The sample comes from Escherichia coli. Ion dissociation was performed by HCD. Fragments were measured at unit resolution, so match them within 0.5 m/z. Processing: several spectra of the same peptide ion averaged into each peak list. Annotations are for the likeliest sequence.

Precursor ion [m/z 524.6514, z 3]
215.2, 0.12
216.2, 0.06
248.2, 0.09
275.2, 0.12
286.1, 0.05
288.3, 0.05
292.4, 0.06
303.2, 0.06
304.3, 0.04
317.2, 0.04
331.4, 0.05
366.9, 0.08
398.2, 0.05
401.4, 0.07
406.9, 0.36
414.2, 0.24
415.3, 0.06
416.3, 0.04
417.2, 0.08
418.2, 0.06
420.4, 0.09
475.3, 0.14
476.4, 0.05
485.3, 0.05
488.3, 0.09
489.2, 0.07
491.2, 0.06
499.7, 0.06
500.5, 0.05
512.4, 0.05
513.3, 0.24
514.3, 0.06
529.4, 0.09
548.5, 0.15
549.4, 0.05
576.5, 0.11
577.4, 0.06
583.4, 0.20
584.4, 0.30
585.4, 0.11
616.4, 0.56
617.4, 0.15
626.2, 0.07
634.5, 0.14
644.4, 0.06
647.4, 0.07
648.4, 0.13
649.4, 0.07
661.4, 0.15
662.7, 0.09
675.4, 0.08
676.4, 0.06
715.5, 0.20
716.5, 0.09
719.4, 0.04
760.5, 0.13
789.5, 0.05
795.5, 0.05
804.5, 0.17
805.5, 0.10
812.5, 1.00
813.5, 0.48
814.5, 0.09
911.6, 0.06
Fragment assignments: y(2) +IR 288.3, y(3) +L 401.4, y(4) +Q 529.4, y(5) +S 616.4, y(6) +V 715.5, y(7) +P 812.5, y(7)++ 406.9, y(8) +V 911.6, b(2) +L[+6.0201]K 248.2, b(6) 661.4, b(7) +V 760.5, y(4)-NH3 512.4, y(7)-NH3 795.5, b(6)-NH3 644.4, b(8)-H2O++ 420.4, b(10)-H2O++ 513.3, a(3) 317.2, y(5) iso1 617.4, y(6) iso1 716.5, y(7) iso1 813.5
Top candidate: L[+6.0201]KPGMQVPVSQLIR (prob. 0.99)
Modifications: a heavy SILAC label on L1
Molecular formula: C64[13C]6H124N20O18S
Intensity explained: 50%
Source protein: D-alanyl-D-alanine carboxypeptidase DacA (dacA, P0AEB2)
Residues: 120-133
Species: Escherichia coli
Order taken from the database: L1-K2, P3-Q6, I13-R14